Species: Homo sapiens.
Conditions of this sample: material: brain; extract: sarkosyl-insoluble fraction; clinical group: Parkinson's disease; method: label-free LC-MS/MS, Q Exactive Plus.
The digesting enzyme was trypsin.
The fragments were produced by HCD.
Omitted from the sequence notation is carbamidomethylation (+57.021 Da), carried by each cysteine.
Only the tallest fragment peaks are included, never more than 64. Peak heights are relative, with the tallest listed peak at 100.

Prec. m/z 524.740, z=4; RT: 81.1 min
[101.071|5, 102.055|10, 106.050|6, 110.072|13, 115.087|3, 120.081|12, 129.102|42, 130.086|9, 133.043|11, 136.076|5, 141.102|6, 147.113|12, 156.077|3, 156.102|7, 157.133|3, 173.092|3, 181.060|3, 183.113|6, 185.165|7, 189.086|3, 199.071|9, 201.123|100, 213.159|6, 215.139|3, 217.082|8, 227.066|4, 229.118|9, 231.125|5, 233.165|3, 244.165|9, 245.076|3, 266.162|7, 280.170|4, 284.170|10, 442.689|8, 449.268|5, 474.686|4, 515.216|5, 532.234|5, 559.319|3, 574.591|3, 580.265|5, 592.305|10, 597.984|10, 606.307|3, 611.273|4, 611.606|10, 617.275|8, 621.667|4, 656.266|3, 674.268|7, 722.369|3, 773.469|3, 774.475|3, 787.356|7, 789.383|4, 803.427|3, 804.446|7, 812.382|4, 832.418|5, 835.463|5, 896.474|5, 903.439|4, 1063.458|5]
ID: DIEDGDKFICNDDFKHK, very high
PTMs: only the fixed ones
Intensity explained: 52%
Cleavages seen: 8 of 16
From protein: Cullin-4B (CUL4B, Q13620)
Protein positions: 801-817
Protein's organism: Homo sapiens
Neutral mass: 2094.931 Da
Residues whose order the peaks leave open: D1-I2, G5-I9, C10-N11, F14-K15
Peaks accounted for:
[101.071|5 [?], 102.055|10 [imm(E)], 106.050|6 [?], 110.072|13 [imm(H)], 115.087|3 [?], 120.081|12 [imm(F)], 129.102|42 [y1-H2O], 130.086|9 [y1-NH3], 133.043|11 [imm(C(cam))], 136.076|5 [?], 141.102|6 [?], 147.113|12 [y1], 156.077|3 [?], 156.102|7 [?], 157.133|3 [?], 173.092|3 [?], 181.060|3 [?], 183.113|6 [?], 185.165|7 [?], 189.086|3 [?], 199.071|9 [?], 201.123|100 [a2], 213.159|6 [?], 215.139|3 [?], 217.082|8 [?], 227.066|4 [?], 229.118|9 [b2], 231.125|5 [?], 233.165|3 [?], 244.165|9 [?], 245.076|3 [?], 266.162|7 [y2-H2O], 280.170|4 [y4++], 284.170|10 [y2], 442.689|8 [?], 449.268|5 [?], 474.686|4 [?], 515.216|5 [?], 532.234|5 [y8++], 559.319|3 [?], 574.591|3 [?], 580.265|5 [y14+++], 592.305|10 [?], 597.984|10 [?], 606.307|3 [?], 611.273|4 [?], 611.606|10 [?], 617.275|8 [?], 621.667|4 [?], 656.266|3 [?], 674.268|7 [?], 722.369|3 [?], 773.469|3 [?], 774.475|3 [?], 787.356|7 [?], 789.383|4 [y6], 803.427|3 [?], 804.446|7 [?], 812.382|4 [y13++], 832.418|5 [?], 835.463|5 [?], 896.474|5 [?], 903.439|4 [?], 1063.458|5 [y8]]